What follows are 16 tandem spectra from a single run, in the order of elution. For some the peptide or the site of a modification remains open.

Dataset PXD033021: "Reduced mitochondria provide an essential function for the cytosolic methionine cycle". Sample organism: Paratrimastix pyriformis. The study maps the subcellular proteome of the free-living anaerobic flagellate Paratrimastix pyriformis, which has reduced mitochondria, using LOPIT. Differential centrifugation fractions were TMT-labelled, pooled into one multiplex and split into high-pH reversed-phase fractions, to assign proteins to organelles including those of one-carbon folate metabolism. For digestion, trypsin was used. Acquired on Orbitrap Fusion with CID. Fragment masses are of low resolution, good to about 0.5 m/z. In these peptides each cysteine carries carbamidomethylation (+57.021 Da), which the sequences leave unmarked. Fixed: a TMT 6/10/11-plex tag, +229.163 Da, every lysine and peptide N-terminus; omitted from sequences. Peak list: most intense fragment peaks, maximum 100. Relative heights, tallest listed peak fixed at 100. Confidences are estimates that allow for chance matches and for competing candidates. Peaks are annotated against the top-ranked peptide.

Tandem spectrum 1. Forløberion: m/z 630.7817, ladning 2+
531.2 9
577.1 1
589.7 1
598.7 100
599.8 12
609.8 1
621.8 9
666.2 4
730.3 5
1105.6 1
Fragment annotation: y5 730.3, b3 +EGD 531.2, prec-18^2+ 621.8
Sequences that fit:
* EGDM[Oxidation]FTCR, probability 60%
* another sequence or form, probability 40%

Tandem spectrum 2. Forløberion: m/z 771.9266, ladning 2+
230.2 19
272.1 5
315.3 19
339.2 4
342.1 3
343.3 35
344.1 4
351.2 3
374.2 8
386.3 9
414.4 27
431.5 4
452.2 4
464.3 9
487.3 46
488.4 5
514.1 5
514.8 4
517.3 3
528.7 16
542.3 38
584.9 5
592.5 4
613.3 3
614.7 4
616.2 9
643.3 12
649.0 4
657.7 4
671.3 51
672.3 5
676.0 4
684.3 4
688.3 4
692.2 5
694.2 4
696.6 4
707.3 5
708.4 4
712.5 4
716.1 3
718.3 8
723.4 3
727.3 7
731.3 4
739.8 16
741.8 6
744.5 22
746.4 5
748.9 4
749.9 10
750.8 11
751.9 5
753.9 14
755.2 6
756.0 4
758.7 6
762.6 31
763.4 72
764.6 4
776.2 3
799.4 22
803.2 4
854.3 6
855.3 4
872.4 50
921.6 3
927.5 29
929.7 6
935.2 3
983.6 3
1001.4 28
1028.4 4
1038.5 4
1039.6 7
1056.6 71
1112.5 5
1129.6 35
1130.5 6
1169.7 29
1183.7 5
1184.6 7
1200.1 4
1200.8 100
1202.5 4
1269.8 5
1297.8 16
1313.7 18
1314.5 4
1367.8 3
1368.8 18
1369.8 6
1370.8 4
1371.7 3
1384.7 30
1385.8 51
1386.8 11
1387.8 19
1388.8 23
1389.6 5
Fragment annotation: y3 +QAR 374.2, y4 +L 487.3, y6 +QE 744.5, y7 +Q 872.4, y8 +E 1001.4, y9 +Q 1129.6, y10 +A 1200.8, b1 +L 343.3, b2 +A 414.4, b3 +Q 542.3, b4 +E 671.3, b5 +Q 799.4, b6 +Q 927.5, b7 +E 1056.6, b8 +L 1169.7, b9 +Q 1297.8, b10 +A 1368.8, y8-18 983.6, y10-17 1183.7, b7-18 1038.5, b7-17 1039.6, a1 315.3, a2 386.3, prec-18^2+ 762.6, y4 isotope 488.4, b4 isotope 672.3, y9 isotope 1130.5, b10 isotope 1369.8
Sequences that fit:
* LAQEQQELQAR, probability 99%

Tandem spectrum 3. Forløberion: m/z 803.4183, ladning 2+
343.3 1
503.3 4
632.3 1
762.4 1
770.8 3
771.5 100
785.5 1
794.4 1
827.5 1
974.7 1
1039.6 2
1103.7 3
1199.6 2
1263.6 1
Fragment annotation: y11 1103.7, y12 +C 1263.6, b1 +L 343.3, b2 +C 503.3, b6 827.5
Sequences that fit:
* LCPGGIM[Oxidation]PTSTAR, probability 90%

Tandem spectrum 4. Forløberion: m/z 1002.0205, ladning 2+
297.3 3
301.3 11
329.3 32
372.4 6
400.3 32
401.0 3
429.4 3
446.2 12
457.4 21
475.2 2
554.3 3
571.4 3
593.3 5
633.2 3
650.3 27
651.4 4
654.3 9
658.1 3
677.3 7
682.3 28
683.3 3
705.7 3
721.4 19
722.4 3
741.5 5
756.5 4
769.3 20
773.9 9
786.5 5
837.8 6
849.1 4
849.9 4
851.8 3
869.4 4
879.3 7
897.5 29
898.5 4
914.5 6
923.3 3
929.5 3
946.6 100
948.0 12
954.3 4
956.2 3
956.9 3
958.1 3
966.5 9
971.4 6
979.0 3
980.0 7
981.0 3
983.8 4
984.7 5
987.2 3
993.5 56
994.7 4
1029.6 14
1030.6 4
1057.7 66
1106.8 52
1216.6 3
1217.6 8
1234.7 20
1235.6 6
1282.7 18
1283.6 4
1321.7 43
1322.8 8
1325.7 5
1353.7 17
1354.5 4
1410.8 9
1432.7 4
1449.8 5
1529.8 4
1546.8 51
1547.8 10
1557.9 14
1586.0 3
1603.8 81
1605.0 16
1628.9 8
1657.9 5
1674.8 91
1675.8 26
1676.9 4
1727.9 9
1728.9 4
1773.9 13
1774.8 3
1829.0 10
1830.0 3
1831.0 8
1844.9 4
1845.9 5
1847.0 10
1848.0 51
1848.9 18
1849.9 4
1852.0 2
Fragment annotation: y4 446.2, y5 +F 593.3, y6 +G 650.3, y7 +A 721.4, y9 +PQ 946.6, y10 +C 1106.8, y11 +Q 1234.7, y12 +S 1321.7, y13 +Q 1449.8, y14 +P 1546.8, y14^2+ 773.9, y15 +G 1603.8, y16 +A 1674.8, b1 +V 329.3, b2 +A 400.3, b3 +G 457.4, b5 +PQ 682.3, b6 +S 769.3, b7 +Q 897.5, b8 +C 1057.7, b10 +PQ 1282.7, b11 +A 1353.7, b12 +G 1410.8, b13 +F 1557.9, b14 +A 1628.9, b15 +V 1727.9, b16 +T 1829.0, y9-17 929.5, y11-18 1216.6, y11-17 1217.6, y13-17 1432.7, y16-17 1657.9, a1 301.3, a2 372.4, a6 741.5, a8 1029.6, a11 1325.7, prec-18^2+ 993.5, y6 isotope 651.4, b5 isotope 683.3, y7 isotope 722.4, b7 isotope 898.5, y11 isotope 1235.6, b10 isotope 1283.6, y12 isotope 1322.8, b11 isotope 1354.5, y14 isotope 1547.8, y15 isotope 1605.0, y16 isotope 1675.8, b15 isotope 1728.9, b16 isotope 1830.0
Sequences that fit:
* VAGPQSQCPQAGFAVTR, probability 99%

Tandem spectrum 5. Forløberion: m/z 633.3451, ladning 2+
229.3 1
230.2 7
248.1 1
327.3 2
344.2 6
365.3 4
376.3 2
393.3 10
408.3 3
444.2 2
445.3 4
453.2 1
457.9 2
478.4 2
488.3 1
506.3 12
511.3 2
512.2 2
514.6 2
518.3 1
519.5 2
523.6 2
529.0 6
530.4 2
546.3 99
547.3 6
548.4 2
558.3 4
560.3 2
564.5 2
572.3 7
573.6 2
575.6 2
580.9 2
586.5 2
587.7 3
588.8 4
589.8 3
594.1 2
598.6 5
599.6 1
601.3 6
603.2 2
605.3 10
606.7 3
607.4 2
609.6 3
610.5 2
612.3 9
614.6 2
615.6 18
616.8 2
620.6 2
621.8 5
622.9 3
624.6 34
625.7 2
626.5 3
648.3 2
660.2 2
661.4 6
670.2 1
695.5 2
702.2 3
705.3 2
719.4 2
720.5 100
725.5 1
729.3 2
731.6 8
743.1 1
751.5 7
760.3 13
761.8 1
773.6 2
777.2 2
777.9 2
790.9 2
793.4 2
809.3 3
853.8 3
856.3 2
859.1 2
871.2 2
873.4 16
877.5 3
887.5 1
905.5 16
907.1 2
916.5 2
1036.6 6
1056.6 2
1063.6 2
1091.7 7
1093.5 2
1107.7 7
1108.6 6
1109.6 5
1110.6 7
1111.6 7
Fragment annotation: y4 546.3, y5 +D 661.4, y6 +V 760.3, y7 +I 873.4, b1 +Y 393.3, b2 +I 506.3, b3 +V 605.3, b4 +D 720.5, b6 +GQ 905.5, b7 +W 1091.7, y2-17 344.2, a1 365.3, a2 478.4, a6 877.5, prec-18^2+ 624.6, y4 isotope 547.3
Sequences that fit:
* YIVDGQWR, probability 99%

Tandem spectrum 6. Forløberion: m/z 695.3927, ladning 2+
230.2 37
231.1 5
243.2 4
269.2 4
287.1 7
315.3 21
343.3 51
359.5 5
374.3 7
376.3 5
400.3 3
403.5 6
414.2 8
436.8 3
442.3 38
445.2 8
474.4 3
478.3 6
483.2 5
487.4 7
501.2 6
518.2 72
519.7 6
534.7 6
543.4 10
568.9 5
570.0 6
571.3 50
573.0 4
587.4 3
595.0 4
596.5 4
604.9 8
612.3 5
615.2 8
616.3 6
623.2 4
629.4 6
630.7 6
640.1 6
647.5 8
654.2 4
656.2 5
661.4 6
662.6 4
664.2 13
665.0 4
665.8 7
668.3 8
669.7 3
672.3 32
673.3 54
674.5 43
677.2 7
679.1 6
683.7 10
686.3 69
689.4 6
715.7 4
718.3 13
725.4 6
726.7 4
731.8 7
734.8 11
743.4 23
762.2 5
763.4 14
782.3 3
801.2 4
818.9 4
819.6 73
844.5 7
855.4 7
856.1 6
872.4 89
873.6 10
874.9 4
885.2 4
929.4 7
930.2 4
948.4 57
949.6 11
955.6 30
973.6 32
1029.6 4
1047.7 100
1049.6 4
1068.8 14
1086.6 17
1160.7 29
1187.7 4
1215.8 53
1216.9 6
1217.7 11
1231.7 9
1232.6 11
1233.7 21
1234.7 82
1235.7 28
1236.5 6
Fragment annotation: y4 518.2, y6 +AE 718.3, y7 +T 819.6, y8 +E 948.4, y9 +V 1047.7, b1 +L 343.3, b2 +V 442.3, b3 +E 571.3, b4 +T 672.3, b5 +A 743.4, b6 +E 872.4, b7 +T 973.6, b8 +L 1086.6, b9 +E 1215.8, y2-17 287.1, y9-18 1029.6, b4-18 654.2, b5-18 725.4, b8-18 1068.8, a1 315.3, a3 543.4, prec-18^2+ 686.3, b9 isotope 1216.9
Sequences that fit:
* LVETAETLER, probability 99%

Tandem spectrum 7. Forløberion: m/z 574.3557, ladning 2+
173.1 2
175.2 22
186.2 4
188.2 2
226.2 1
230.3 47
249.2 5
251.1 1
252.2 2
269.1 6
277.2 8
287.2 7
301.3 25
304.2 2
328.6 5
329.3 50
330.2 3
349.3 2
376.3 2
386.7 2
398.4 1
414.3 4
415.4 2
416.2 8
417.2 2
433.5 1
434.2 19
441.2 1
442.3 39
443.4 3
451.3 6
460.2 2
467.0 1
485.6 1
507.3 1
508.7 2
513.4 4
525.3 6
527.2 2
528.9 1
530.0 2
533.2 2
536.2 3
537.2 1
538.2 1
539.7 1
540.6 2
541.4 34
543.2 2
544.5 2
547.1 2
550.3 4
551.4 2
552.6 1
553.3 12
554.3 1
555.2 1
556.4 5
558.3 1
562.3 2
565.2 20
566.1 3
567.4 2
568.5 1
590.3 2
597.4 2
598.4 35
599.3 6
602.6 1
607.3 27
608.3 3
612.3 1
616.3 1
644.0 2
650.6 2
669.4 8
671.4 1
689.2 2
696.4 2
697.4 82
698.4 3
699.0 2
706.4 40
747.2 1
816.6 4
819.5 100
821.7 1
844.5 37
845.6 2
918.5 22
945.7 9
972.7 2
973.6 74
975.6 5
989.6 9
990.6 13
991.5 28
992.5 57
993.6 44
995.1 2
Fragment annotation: y1 +R 175.2, y2 +E 304.2, y3 +F 451.3, y4 +V 550.3, y5 +G 607.3, y6 +V 706.4, y7 +I 819.5, b1 +V 329.3, b2 +I 442.3, b3 +V 541.4, b4 +G 598.4, b5 +V 697.4, b6 +F 844.5, b7 +E 973.6, y2-17 287.2, y3-17 434.2, y5-17 590.3, a1 301.3, a2 414.3, a3 513.4, a6 816.6, prec-18^2+ 565.2, b2 isotope 443.4, b4 isotope 599.3, y5 isotope 608.3, b5 isotope 698.4, b6 isotope 845.6
Sequences that fit:
* VIVGVFER, probability 99%

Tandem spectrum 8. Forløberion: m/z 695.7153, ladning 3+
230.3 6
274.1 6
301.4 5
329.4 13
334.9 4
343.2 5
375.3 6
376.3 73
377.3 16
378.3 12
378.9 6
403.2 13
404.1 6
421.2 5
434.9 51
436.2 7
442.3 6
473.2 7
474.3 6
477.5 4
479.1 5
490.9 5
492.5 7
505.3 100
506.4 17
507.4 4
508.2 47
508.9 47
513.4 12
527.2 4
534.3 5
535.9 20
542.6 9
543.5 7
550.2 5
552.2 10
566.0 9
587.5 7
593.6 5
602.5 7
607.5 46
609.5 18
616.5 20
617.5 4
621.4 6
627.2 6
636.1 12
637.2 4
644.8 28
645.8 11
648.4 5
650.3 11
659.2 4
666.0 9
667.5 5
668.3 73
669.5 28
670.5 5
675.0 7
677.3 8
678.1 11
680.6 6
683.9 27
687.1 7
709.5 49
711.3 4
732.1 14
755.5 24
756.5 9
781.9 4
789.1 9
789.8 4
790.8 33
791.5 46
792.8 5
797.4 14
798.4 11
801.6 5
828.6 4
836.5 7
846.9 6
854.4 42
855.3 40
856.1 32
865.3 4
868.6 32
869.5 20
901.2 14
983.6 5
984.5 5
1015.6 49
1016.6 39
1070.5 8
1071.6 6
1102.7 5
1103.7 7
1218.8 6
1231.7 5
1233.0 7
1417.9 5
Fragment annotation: y1 +K 376.3, y2 +E 505.3, y3 +Y 668.3, y4 +E 797.4, y5 +G 854.4, y6 +E 983.6, y7 +S 1070.5, y7^2+ 535.9, y9^2+ +LF 666.0, b1 +V 329.4, b2 +L 442.3, b3 +A 513.4, b5 +NQ 755.5, b6 +L 868.6, b6^2+ 434.9, b7 +F 1015.6, b7^2+ 508.2, b8 +S 1102.7, b8^2+ 552.2, b9 +E 1231.7, b9^2+ 616.5, b10^2+ +G 644.8, b11 +E 1417.9, b11^2+ 709.5, b12^2+ +Y 790.8, y3-18 650.3, y5-18 836.5, b9-18^2+ 607.5, b10-18^2+ 636.1, b12-18^2+ 781.9, y8^2+ or b4-18 609.5, y1 isotope 377.3, y2 isotope 506.4, y3 isotope 669.5, b5 isotope 756.5, b6 isotope 869.5, b7 isotope 1016.6, y7 isotope 1071.6
Sequences that fit:
* VLANQLFSEGEYEK, probability 99%

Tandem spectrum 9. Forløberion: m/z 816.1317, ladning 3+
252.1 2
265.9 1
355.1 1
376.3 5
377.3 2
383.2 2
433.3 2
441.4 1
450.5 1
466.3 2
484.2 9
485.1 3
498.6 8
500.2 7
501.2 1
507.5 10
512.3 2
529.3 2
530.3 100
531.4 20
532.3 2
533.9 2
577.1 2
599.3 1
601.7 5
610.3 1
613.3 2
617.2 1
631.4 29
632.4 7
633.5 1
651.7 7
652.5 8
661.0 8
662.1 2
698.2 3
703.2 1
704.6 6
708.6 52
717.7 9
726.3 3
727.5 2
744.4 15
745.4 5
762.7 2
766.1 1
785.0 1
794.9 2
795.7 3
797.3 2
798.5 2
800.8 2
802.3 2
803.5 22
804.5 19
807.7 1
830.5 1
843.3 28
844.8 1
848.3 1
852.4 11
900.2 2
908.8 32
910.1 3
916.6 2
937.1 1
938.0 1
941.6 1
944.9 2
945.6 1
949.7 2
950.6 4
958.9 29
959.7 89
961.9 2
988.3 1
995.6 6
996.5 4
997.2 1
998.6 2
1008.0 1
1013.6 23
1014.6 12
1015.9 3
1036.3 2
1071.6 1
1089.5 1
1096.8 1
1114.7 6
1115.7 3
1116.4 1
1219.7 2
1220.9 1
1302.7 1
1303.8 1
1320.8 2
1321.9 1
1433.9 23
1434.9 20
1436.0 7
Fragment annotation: y1 +K 376.3, y2 +G 433.3, y3 +P 530.3, y4 +T 631.4, y5 +L 744.4, y8 +PTA 1013.6, y8^2+ 507.5, b6 803.5, b10 1219.7, b11^2+ +T 661.0, b12 +L 1433.9, b12^2+ 717.7, b15^2+ +PTA 852.4, b16^2+ +L 908.8, b17^2+ +T 958.9, y4-18 613.3, y6-17 798.5, y8-18 995.6, b12-18^2+ 708.6, b15-18^2+ or b15-17^2+ 843.3, y1 isotope 377.3, y3 isotope 531.4, y4 isotope 632.4, y5 isotope 745.4, y8-18 isotope 996.5, y8 isotope 1014.6, b10 isotope 1220.9, b12 isotope 1434.9
Sequences that fit:
* NGFGVVPSTMTLPTALTPGK, probability 99%

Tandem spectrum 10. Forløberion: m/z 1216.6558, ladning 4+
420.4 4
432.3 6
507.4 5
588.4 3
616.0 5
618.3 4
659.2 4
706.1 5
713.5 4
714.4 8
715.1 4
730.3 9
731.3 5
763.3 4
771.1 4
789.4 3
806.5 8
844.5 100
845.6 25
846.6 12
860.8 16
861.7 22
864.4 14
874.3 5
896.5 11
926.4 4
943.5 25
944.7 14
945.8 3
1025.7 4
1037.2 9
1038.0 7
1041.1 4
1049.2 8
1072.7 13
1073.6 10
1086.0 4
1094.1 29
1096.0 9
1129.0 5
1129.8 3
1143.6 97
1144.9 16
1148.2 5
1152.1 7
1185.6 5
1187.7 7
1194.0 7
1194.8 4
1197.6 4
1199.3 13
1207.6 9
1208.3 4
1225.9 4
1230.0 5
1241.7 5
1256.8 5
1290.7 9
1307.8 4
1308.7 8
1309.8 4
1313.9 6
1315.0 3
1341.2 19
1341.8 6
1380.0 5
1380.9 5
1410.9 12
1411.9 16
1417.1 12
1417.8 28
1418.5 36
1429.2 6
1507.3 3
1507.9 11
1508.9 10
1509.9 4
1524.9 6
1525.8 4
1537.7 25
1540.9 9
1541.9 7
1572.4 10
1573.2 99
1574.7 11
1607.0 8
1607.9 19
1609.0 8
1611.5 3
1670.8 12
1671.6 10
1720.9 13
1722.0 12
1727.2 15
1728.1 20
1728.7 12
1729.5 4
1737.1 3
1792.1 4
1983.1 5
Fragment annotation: y3 +KEL 618.3, y5 +PE 844.5, y6 +V 943.5, y7 +E 1072.7, y8 +A 1143.6, y11 +PVA 1410.9, y12 +N 1524.9, y14 +PV 1720.9, y15 +A 1792.1, y15^2+ 896.5, y22^2+ 1225.9, b2 +SD 432.3, b3 +K 789.4, b9^2+ 714.4, b10 +I 1540.9, b10^2+ 771.1, b11^2+ +A 806.5, b15^2+ 1037.2, b18^2+ +LVE 1207.6, b22^2+ 1417.1, b26^2+ 1572.4, b28^2+ +PV 1670.8, y4-17 730.3, y13-17 1607.0, y4-17 isotope 731.3, y5 isotope 845.6, y6 isotope 944.7, y7 isotope 1073.6, y12 isotope 1525.8, b10 isotope 1541.9, y14 isotope 1722.0
Sequences that fit:
* SDKPVEDVVIADCGELVEPPPQPAAAPVNPVAAEVPEKEL, probability 99%

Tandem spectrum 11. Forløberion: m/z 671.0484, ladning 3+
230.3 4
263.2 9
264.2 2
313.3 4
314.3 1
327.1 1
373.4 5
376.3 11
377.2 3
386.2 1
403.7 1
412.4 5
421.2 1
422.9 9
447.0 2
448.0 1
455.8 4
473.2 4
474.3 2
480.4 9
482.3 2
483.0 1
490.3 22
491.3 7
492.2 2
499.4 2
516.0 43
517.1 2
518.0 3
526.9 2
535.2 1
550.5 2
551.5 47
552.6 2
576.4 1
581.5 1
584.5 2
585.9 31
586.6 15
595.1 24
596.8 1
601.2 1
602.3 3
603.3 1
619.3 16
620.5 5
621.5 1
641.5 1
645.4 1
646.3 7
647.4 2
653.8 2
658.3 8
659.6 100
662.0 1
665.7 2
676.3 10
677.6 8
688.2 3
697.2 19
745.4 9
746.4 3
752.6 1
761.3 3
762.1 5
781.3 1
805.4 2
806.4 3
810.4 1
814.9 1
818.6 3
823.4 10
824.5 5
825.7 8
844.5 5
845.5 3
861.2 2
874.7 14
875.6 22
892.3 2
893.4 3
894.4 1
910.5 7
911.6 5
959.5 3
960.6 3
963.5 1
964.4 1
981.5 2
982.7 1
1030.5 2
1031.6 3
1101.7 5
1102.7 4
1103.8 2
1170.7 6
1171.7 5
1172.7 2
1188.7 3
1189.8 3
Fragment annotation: y1 +K 376.3, y2 +N 490.3, y3 +E 619.3, y4 +G 676.3, y5 +F 823.4, y6 +S 910.5, y6^2+ 455.8, y7 +A 981.5, b3 +GVL 499.4, b4 +F 646.3, b5 +V 745.4, b6 +V 844.5, b6^2+ 422.9, b7 +D 959.5, b7^2+ 480.4, b8 +A 1030.5, b8^2+ 516.0, b9 +A 1101.7, b9^2+ 551.5, b10 +S 1188.7, b10^2+ 595.1, b12^2+ +FG 697.2, b14^2+ +EN 818.6, y2-17 473.2, y4-18 658.3, y5-17 806.4, y6-17 893.4, b10-18^2+ 585.9, b11-18^2+ 659.6, y1 isotope 377.2, y3 isotope 620.5, b4 isotope 647.4, b5 isotope 746.4, y5 isotope 824.5, y6-17 isotope 894.4, y6 isotope 911.6, y7 isotope 982.7, b9 isotope 1102.7
Sequences that fit:
* GVLFVVDAASFGENK, probability 99%

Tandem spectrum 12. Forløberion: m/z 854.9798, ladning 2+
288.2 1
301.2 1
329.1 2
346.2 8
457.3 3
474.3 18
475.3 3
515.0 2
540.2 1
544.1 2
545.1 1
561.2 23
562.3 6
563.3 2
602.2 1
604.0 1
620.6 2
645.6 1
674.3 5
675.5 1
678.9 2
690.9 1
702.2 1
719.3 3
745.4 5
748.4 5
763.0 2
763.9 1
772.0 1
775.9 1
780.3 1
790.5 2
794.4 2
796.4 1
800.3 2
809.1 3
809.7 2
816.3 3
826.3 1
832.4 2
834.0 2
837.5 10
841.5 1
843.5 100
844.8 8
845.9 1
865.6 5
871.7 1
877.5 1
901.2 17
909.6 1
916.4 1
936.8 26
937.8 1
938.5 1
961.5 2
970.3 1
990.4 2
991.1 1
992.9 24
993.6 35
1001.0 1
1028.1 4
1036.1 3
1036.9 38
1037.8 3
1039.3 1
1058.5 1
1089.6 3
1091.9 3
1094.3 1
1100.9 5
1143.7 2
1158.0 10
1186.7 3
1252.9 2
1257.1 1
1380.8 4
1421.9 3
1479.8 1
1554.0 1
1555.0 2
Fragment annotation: y6 748.4, y9 +VIE 1089.6, y11 +QY 1380.8, b2 +VQ 457.3, b3 +Y 620.6, b4 +V 719.3, b5 +I 832.4, b10 1421.9, b8-18 1143.7
Sequences that fit:
* VQYVIESLMEIR, probability 90%

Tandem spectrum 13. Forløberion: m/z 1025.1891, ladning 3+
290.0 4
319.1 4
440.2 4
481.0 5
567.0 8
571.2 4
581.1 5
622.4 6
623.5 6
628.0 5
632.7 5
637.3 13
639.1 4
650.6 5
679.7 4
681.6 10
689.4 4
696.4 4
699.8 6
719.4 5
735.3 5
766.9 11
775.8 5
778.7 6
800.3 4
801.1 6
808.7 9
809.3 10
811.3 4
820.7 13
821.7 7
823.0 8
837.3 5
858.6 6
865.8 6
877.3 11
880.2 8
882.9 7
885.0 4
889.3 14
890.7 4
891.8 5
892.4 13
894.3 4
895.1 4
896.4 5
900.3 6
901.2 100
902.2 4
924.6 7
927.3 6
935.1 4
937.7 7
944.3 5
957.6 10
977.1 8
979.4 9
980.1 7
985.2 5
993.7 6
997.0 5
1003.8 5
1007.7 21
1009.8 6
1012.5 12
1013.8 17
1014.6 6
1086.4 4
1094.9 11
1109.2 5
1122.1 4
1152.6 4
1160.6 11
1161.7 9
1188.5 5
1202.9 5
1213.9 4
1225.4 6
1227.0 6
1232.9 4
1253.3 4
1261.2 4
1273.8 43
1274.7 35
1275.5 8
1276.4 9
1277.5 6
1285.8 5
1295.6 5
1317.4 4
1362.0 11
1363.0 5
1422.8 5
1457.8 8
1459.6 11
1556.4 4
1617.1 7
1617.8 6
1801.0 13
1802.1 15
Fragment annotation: y5 622.4, y8 +PFL 979.4, y12 1362.0, y12^2+ 681.6, y15 +PGT 1617.1, y15^2+ 809.3, y17 +PS 1801.0, y17^2+ 901.2, y18^2+ +I 957.6, b5 689.4, b6 +M 820.7, b9 +GPW 1160.6, b10 +I 1273.8, b12 +PS 1457.8, y17-18^2+ or y17-17^2+ 892.4, b6 isotope 821.7, b9 isotope 1161.7, b10 isotope 1274.7, y12 isotope 1363.0, y17 isotope 1802.1
Sequences that fit:
* ASMIGMGPWIPSPGTPLGDPFLAQM[Oxidation]TR, probability 99%

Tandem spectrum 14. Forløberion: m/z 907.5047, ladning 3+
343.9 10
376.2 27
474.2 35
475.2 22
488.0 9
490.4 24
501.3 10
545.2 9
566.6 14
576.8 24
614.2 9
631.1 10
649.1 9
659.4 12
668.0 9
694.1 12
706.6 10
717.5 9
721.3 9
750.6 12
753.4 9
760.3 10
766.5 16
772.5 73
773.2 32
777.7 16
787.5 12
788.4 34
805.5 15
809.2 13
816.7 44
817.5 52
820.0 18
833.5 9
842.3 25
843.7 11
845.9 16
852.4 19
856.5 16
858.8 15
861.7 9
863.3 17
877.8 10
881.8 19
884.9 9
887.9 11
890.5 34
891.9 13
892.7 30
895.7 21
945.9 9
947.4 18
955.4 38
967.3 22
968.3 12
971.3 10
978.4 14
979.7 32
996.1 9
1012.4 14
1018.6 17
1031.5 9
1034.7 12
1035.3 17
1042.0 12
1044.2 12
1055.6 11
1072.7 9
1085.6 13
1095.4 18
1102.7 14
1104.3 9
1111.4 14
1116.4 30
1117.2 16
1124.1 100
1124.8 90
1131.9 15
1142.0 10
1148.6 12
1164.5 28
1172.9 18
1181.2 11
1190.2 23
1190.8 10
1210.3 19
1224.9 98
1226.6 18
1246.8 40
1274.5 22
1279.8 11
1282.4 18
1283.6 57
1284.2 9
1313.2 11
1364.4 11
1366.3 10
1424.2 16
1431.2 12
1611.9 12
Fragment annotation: y4 474.2, y6^2+ +PD 343.9, y7 +T 787.5, y9 +PA 955.4, y10 +R 1111.4, y20^2+ 1116.4, b2 +LF 490.4, b5 +GQL 788.4, b7 +TE 1018.6, b12^2+ 805.5, b18^2+ 1124.1, y17^2+ or b15^2+ 967.3
Sequences that fit:
* LFGQLTELFFAIRPATPDAEVR, probability 99%

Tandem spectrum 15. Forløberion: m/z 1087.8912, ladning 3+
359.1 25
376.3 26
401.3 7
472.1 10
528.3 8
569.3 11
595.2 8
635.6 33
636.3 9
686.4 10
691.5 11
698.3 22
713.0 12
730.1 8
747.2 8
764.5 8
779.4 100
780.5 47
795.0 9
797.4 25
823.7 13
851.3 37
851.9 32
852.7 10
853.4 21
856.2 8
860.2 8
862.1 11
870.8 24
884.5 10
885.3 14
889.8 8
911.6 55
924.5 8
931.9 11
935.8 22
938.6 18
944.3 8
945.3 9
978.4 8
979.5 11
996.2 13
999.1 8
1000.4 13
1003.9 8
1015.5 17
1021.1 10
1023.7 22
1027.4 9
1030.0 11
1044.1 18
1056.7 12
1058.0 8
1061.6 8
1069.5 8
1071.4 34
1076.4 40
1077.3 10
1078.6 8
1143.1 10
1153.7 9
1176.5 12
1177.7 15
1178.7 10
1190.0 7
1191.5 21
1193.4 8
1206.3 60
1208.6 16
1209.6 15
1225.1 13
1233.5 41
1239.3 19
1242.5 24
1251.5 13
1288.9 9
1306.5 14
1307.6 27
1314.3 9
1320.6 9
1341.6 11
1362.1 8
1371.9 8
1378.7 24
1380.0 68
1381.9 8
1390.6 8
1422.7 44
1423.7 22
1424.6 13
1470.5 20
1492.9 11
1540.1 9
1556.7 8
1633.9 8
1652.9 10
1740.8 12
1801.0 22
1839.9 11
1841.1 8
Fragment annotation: y1 +K 376.3, y3 +MQ 635.6, y4 +E 764.5, y5 +S 851.3, y6 +Q 979.5, y8 +DN 1208.6, y9 +V 1307.6, y10 +D 1422.7, y13^2+ +FTV 885.3, y18^2+ 1193.4, y19^2+ +P 1242.5, b3 +EPL 569.3, b5 +PL 779.4, b9 1177.7, b11 +EW 1492.9, b13 +FT 1740.8, b13^2+ 870.8, b14 +V 1839.9, b19^2+ 1206.3, b21^2+ +SE 1314.3, b22^2+ +M 1380.0, y8-17 1191.5, b13-18^2+ 862.1, b14-18^2+ 911.6, b17-18^2+ or y7-17 1076.4, b5 isotope 780.5, b9 isotope 1178.7, y8 isotope 1209.6, y10 isotope 1423.7
Sequences that fit:
* EPLPLPPGFEWFTVDVDNQSEMQK, probability 99%

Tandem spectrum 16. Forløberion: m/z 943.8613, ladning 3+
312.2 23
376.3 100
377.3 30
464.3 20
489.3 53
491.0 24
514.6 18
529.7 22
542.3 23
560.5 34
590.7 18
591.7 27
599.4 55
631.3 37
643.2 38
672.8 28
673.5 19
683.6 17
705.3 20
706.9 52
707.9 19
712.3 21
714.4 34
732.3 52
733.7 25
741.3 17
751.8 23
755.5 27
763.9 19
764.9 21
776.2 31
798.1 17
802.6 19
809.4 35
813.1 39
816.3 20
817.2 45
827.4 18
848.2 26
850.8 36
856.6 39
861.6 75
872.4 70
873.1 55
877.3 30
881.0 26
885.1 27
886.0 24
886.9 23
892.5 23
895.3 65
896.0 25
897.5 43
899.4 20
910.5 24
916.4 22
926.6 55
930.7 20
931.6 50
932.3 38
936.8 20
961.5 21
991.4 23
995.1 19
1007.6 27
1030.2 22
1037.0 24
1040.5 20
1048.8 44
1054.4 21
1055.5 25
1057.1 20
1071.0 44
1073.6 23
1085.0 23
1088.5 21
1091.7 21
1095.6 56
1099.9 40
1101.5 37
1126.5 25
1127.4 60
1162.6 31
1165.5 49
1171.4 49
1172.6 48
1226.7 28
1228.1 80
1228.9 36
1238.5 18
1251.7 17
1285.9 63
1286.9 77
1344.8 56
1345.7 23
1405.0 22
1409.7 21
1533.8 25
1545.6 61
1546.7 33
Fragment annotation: y1 +K 376.3, y2 +I 489.3, y3 +A 560.5, y4 +A 631.3, y5 +T 732.3, y8 +DLI 1073.6, y10 +PD 1285.9, y13^2+ +FSI 817.2, y17^2+ 1037.0, b6 872.4, b10 1344.8, b15^2+ 936.8, b20^2+ 1171.4, b21^2+ +I 1228.1, b12-18^2+ 763.9, b17-18^2+ 1040.5, y1 isotope 377.3, b10 isotope 1345.7
Sequences that fit:
* EALQSNPDLFSIPDDLITAAIK, probability 99%